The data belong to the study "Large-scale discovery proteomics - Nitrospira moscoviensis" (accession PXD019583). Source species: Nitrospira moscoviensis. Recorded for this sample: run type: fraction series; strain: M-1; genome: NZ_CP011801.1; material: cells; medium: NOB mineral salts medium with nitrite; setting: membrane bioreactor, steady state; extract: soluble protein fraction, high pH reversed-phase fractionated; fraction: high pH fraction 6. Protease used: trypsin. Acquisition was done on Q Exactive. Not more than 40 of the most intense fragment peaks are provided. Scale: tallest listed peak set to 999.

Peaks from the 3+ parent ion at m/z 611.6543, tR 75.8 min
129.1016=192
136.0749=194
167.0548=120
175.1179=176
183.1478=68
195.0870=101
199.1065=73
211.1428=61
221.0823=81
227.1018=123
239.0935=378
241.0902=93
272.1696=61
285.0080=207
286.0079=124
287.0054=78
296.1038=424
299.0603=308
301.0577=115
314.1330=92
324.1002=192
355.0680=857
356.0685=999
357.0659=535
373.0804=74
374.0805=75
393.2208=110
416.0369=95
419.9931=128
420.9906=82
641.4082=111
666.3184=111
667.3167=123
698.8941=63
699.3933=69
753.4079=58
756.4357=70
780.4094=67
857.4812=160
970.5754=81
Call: C[Carbamidomethyl]YIPESLLTDAGLKPR (99%)
Modified residues: carbamidomethylation on C1
Molecular formula: C81H133N21O25S
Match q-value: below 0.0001
Species: Nitrospira moscoviensis
Residues the ladder does not order: C1-Y2, P4-L7, A11-K14
Ion assignments: 136.0749 [imm(Y)], 175.1179 [y1], 272.1696 [y2], 296.1038 [a2], 314.1330 [int PES], 324.1002 [b2], 641.4082 [y6], 698.8941 [y13^2], 699.3933 [y13^2 13C], 756.4357 [y7], 857.4812 [y8], 970.5754 [y9]